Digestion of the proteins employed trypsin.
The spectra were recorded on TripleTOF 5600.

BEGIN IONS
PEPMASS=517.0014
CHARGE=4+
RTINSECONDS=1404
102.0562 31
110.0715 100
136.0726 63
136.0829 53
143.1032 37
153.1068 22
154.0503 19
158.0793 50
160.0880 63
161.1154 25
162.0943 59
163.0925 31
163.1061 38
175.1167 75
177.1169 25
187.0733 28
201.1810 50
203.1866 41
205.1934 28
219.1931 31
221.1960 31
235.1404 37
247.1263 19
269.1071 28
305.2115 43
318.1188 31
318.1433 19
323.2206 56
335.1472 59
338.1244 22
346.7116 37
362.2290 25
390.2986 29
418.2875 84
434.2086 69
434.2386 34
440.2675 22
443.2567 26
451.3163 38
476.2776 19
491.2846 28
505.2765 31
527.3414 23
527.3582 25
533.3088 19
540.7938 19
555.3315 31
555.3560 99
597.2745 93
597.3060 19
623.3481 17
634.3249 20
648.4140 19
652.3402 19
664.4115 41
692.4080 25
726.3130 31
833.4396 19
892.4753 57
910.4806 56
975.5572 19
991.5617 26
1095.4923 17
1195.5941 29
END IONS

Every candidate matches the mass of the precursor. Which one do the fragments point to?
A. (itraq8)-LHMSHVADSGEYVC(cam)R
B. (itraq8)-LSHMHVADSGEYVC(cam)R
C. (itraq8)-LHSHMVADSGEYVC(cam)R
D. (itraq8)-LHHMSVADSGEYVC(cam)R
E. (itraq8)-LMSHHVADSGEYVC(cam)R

D fits best.

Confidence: very high, 99%
Assignments:
ion	m/z
immonium H	110.0715
b2+	555.3560
y4+	597.2745
b1+	418.2875
y1+	175.1167
y3+	434.2086
immonium Y	136.0726
y2+	335.1472
b5-H2O+	892.4753
b5+	910.4806
whole tag	305.2115
a3+	664.4115
b3++	346.7116
y2-NH3+	318.1188
b6++	505.2765
y5+	726.3130
a1+	390.2986
b8+	1195.5941
a2+	527.3582
b3+	692.4080
b7++	540.7938
internal-MSV	318.1433